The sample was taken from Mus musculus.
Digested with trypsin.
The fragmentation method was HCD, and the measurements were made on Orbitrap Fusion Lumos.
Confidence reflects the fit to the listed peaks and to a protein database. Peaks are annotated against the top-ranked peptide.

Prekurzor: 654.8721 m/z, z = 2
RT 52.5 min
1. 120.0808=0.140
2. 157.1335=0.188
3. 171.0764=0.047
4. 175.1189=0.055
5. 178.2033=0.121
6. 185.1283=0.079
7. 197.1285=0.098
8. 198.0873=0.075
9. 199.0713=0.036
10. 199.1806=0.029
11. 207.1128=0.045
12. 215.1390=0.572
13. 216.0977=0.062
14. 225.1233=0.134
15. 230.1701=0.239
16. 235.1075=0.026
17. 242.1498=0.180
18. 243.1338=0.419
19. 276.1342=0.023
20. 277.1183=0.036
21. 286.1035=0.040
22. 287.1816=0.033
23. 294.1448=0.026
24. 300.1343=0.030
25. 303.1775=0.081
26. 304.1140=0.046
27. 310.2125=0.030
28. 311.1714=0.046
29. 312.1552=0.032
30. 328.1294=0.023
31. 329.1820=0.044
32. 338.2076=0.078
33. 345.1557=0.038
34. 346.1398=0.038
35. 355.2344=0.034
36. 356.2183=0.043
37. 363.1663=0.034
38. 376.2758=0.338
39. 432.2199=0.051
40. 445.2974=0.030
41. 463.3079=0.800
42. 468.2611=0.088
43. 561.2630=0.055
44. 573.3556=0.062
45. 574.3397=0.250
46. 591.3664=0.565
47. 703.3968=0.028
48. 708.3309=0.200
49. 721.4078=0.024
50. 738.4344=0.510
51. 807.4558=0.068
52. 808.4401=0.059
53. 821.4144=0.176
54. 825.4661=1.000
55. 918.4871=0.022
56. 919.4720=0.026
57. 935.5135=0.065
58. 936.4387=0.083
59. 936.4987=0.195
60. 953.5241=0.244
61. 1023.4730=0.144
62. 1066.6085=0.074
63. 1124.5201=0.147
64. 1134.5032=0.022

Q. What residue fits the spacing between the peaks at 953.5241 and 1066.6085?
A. The difference is 113.0844, which corresponds to leucine or isoleucine (L/I), residue mass 113.0841.

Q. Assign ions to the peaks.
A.
120.0808 immonium F
198.0873 internal QS-H2O
207.1128 internal SF-CO
215.1390 a(2)
216.0977 internal QS
225.1233 b(2)-H2O
230.1701 tag ion
235.1075 internal SF
242.1498 internal LQ
243.1338 b(2)
276.1342 internal FQ
311.1714 internal LQS-H2O
329.1820 internal LQS
338.2076 b(3)-H2O
345.1557 internal QSF-H2O
355.2344 internal LLQ
356.2183 b(3)
363.1663 internal QSF
376.2758 y(1)
445.2974 y(2)-H2O
463.3079 y(2)
468.2611 y(6)-H2O++
573.3556 y(3)-H2O
574.3397 y(3)-NH3
591.3664 y(3)
721.4078 y(4)-NH3
738.4344 y(4)
807.4558 y(5)-H2O
808.4401 y(5)-NH3
825.4661 y(5)
935.5135 y(6)-H2O
936.4987 y(6)-NH3
953.5241 y(6)
1066.6085 y(7)

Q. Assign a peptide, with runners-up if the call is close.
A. ELLQSFQSK[+229.1629]
Probability correct: 0.99
Other possibilities: none

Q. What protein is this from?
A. Clusterin (Clu, Q06890), residues 342 to 350.

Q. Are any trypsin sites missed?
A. Zero.